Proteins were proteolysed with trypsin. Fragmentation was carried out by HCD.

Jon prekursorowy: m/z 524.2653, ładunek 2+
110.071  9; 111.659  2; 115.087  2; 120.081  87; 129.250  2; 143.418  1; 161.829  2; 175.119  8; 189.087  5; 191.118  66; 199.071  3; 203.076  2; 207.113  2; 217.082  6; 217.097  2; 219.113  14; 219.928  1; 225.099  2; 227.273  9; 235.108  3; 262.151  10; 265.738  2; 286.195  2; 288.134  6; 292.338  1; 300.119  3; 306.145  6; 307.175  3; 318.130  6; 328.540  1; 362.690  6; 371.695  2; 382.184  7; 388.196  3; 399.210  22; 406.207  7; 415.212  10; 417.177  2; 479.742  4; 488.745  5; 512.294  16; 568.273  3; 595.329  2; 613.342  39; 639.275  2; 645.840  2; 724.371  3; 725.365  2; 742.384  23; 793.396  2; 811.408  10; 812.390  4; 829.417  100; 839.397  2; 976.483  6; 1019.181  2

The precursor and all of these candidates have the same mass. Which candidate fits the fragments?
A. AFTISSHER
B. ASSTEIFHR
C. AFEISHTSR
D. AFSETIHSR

It is D, AFSETIHSR.

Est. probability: 0.99
Ion assignments: 110.071 (Imm-H); 120.081 (Imm-F); 175.119 (y(1)); 189.087 (internal-SE-CO); 191.118 (a(2)); 199.071 (internal-SE-H2O); 207.113 (internal-FS-CO); 217.082 (internal-SE); 217.097 (internal-FS-H2O); 219.113 (b(2)); 225.099 (internal-HS); 235.108 (internal-FS); 262.151 (y(2)); 288.134 (b(3)-H2O); 300.119 (internal-SET-H2O); 306.145 (b(3)); 307.175 (y(5)(2+)); 318.130 (internal-SET); 362.690 (y(6)-H2O(2+)); 371.695 (y(6)(2+)); 382.184 (y(3)-NH3); 399.210 (y(3)); 406.207 (y(7)-H2O(2+)); 415.212 (y(7)(2+)); 417.177 (b(4)-H2O); 479.742 (y(8)-H2O(2+)); 488.745 (y(8)(2+)); 512.294 (y(4)); 595.329 (y(5)-H2O); 613.342 (y(5)); 724.371 (y(6)-H2O); 725.365 (y(6)-NH3); 742.384 (y(6)); 811.408 (y(7)-H2O); 812.390 (y(7)-NH3); 829.417 (y(7)); 976.483 (y(8))